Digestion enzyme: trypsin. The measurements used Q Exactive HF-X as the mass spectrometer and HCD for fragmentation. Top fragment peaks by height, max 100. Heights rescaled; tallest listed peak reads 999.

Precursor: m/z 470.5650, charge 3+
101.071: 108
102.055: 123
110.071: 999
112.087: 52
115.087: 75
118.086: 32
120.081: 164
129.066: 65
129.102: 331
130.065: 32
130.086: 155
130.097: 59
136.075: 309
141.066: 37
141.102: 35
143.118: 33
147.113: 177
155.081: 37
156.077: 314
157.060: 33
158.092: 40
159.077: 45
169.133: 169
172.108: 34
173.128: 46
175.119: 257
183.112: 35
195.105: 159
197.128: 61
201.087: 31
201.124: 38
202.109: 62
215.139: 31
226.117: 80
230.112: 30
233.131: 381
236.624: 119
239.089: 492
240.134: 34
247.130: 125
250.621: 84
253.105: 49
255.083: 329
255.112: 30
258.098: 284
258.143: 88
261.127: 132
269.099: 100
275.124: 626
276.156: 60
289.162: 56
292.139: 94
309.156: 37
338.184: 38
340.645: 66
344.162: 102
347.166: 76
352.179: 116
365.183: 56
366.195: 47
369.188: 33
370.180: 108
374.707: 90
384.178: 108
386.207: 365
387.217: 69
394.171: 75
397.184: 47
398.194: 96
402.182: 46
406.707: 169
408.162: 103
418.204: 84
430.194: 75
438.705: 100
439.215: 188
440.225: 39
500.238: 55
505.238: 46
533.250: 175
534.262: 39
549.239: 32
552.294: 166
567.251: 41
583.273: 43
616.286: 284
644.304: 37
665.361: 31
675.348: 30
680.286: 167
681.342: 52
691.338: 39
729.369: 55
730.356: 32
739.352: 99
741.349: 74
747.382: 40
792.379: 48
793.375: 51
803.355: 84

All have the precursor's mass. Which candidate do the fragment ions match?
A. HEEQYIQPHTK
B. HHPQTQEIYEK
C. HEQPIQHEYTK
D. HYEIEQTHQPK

Final answer: B, HHPQTQEIYEK. Compare the matched b and y ions: 1 for A, 8 for B, 2 for C and 1 for D.

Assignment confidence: 0.99
Explained peaks: 101.071 imm Q; 102.055 imm E; 110.071 imm H; 129.102 y1-18; 130.086 y1-17; 136.075 imm Y; 147.113 y1; 247.130 a2; 250.621 b4^2; 258.143 y2-18; 275.124 b2; 276.156 y2; 292.139 b5-18^2; 439.215 y3; 500.238 b4; 552.294 y4; 583.273 b5-18; 681.342 y5; 792.379 y6-17